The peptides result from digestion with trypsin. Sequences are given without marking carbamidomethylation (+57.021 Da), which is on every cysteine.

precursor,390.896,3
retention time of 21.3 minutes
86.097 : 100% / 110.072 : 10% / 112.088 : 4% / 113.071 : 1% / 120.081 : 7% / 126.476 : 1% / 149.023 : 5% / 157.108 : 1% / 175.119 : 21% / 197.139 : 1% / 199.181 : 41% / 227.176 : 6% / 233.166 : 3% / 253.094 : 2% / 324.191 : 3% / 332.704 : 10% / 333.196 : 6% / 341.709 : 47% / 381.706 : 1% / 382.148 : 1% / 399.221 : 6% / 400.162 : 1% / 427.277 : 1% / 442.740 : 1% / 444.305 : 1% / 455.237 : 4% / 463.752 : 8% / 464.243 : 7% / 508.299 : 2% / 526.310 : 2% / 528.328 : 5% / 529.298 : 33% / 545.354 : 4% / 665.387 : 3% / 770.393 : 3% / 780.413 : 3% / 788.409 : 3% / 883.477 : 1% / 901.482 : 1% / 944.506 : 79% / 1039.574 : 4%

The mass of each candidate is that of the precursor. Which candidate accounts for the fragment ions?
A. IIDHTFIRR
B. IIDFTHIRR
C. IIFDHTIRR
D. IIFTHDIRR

The peptide is IIFDHTIRR (C). Ion matches (b and y): 5 for A, 6 for B, 8 for C and 6 for D.

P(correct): 0.99
Identified fragments: y1 at 175.119, y3 at 444.305, y4 at 545.354, y5(2+) at 341.709, y6(2+) at 399.221, y7 at 944.506, y8(2+) at 529.298, b2 at 227.176, y1-H2O at 157.108, y3-NH3 at 427.277, y4-NH3 at 528.328, y5-NH3 at 665.387, y5-H2O(2+) at 332.704, y5-NH3(2+) at 333.196, y6-NH3 at 780.413, y7-H2O(2+) at 463.752, y7-NH3(2+) at 464.243, y8-H2O at 1039.574, a2 at 199.181, int DH at 253.094, int FDH at 400.162, int HTIR at 508.299, immonium L/I at 86.097, immonium H at 110.072, immonium R-NH3 at 112.088, immonium F at 120.081